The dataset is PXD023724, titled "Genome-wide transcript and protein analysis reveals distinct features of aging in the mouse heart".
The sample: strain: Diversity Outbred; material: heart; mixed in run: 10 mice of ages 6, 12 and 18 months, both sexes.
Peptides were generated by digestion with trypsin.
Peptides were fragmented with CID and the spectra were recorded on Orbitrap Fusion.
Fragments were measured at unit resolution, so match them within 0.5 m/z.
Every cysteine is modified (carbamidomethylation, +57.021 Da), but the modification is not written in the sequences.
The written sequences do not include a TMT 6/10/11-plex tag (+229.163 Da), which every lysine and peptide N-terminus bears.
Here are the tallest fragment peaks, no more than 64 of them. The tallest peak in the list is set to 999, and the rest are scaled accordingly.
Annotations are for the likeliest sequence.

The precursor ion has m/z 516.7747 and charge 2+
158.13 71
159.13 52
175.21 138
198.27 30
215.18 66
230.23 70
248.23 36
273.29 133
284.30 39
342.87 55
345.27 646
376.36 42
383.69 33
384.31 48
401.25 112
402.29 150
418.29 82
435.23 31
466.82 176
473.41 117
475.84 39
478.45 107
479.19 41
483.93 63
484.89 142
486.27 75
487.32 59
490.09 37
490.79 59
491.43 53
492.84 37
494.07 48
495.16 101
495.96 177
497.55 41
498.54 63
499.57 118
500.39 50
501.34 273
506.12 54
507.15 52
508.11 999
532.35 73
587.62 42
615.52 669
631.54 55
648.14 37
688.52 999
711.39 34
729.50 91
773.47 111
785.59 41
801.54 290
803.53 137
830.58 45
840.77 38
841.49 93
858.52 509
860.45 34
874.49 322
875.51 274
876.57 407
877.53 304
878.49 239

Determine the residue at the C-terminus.
R (arginine).

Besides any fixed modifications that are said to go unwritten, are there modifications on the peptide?
No, none.

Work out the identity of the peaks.
175.21 = y1 | 418.29 = y3 | 532.35 = y4 | 631.54 = y5 | 688.52 = y6 | 345.27 = b1 | 402.29 = b2 | 501.34 = b3 | 615.52 = b4 | 801.54 = b5 | 858.52 = b6 | 158.13 = y1-NH3 | 215.18 = y2-NH3 | 401.25 = y3-NH3 | 384.31 = b2-H2O | 841.49 = b6-NH3 | 473.41 = a3 | 773.47 = a5 | 508.11 = precursor-H2O 2+

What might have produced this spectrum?
DGVNWGR
How sure: 99%
Other possibilities: none in contention

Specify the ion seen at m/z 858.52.
The signal at m/z 858.52 is annotated b6: the first 6 residues (DGVNWG), charge 1+.

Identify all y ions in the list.
y1, y3, y4, y5 and y6.